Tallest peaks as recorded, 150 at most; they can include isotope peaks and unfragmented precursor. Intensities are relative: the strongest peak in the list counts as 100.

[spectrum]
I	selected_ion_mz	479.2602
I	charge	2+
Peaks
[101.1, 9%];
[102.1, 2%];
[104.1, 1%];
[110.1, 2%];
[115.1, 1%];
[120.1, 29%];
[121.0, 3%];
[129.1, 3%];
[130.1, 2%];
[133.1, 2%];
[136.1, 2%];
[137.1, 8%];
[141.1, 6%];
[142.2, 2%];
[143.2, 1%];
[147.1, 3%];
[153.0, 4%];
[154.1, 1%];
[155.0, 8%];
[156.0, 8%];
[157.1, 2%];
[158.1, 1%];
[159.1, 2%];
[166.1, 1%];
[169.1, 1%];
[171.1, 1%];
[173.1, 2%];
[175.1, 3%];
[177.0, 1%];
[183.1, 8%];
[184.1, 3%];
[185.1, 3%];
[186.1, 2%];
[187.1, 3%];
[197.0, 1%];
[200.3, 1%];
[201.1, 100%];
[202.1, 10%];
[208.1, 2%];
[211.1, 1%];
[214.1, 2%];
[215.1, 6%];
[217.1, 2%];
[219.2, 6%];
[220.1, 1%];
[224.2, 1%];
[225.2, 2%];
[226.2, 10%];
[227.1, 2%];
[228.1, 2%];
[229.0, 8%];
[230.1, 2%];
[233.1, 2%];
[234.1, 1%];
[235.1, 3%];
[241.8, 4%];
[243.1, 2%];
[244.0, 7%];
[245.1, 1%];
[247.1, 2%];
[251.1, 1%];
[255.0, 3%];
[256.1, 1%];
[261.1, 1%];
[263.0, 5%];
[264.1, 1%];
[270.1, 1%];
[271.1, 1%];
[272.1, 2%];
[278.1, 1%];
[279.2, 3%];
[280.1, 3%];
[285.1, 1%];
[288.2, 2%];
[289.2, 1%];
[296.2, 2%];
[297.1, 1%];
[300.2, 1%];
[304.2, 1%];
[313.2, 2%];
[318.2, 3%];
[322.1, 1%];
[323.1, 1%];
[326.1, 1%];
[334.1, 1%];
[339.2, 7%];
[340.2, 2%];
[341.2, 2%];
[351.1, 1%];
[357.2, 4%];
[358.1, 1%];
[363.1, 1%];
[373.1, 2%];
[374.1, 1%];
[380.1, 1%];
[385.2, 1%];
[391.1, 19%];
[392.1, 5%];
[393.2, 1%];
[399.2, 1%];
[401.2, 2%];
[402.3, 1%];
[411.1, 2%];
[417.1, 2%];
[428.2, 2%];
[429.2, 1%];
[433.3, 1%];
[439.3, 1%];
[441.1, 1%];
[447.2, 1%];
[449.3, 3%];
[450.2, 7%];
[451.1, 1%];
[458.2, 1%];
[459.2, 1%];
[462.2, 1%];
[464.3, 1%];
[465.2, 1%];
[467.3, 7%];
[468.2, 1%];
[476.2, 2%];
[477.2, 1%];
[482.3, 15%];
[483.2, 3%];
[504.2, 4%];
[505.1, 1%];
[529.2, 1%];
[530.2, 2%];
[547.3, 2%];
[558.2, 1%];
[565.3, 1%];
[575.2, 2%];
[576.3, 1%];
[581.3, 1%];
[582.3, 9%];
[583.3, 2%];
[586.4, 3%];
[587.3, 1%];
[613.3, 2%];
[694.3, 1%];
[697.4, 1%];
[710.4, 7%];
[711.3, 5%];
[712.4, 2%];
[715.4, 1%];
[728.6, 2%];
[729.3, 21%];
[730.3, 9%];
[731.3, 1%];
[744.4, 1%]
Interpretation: DIFDQLAK[Label:13C(6)15N(2)] (99%)
Modified residues: a heavy SILAC label on K8; Elemental formula: C37[13C]6H68N8[15N]2O14; Monoisotopic mass: 956.5058 Da; Error: +0.0 ppm; Explained intensity: 43%; Protein's organism: Homo sapiens; Precursor neutral mass: 956.506 Da; Order not shown by the fragments: D1-I2
Annotation: 120.1 = imm F | 137.1 = y1-H2O | 155.0 = y1 | 201.1 = a2 | 226.2 = y2 | 229.0 = b2 | 339.2 = y3 | 449.3 = y4-H2O | 450.2 = y4-NH3 | 451.1 = y4-NH3 M+1 | 467.3 = y4 | 468.2 = y4 M+1 | 582.3 = y5 | 583.3 = y5 M+1 | 729.3 = y6 | 730.3 = y6 M+1

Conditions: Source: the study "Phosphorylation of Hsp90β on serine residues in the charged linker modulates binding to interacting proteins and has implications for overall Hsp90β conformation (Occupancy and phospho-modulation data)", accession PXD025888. The material is from Homo sapiens. Instrument: Orbitrap Fusion. Expect fragment mass errors of up to 0.5 m/z.